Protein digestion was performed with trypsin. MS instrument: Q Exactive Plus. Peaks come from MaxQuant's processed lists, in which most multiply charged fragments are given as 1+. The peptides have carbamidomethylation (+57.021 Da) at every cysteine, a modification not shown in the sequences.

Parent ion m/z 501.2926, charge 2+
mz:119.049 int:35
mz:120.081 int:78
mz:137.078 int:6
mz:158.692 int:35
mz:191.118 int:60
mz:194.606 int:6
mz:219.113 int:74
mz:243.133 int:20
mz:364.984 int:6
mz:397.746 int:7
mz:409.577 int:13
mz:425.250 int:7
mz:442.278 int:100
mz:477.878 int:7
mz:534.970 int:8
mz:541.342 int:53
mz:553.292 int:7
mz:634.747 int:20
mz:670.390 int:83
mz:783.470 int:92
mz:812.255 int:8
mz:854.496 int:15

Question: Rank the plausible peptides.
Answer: FALEVPGLR
Probability: 99%

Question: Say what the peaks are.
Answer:
ion	m/z
y4	442.278
y5	541.342
y6	670.390
y7	783.470
y8	854.496
b2	219.113
y4-NH3	425.250
a2	191.118
int(LE)	243.133
Imm-F	120.081

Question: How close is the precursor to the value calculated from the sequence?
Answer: Computed m/z 501.2926, giving +0.1 ppm error.

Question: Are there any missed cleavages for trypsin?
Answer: Count: 0.